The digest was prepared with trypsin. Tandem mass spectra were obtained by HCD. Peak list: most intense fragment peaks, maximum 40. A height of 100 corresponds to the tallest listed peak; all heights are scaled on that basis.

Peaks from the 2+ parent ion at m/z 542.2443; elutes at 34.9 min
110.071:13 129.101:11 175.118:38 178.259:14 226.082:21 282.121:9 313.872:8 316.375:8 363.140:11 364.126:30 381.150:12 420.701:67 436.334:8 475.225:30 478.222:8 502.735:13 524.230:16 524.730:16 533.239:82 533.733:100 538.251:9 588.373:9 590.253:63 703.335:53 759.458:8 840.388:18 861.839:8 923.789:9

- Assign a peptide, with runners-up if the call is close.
  1. QDHIDNADR	99%

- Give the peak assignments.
  imm(H) = 110.071, y1 = 175.118, b2-H2O = 226.082, b3-H2O = 363.140, b3-NH3 = 364.126, b3 = 381.150, y7^2+ = 420.701, y4 = 475.225, precursor-H2O^2+ = 533.239, precursor-NH3^2+ = 533.733, y5 = 590.253, y6 = 703.335, y7 = 840.388

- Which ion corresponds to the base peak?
  The ion observed at m/z 533.733 is precursor-NH3^2+. It represents the whole peptide after loss of ammonia.

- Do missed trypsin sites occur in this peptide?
  No, none.

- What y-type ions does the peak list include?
  y1, y4, y5, y6 and y7.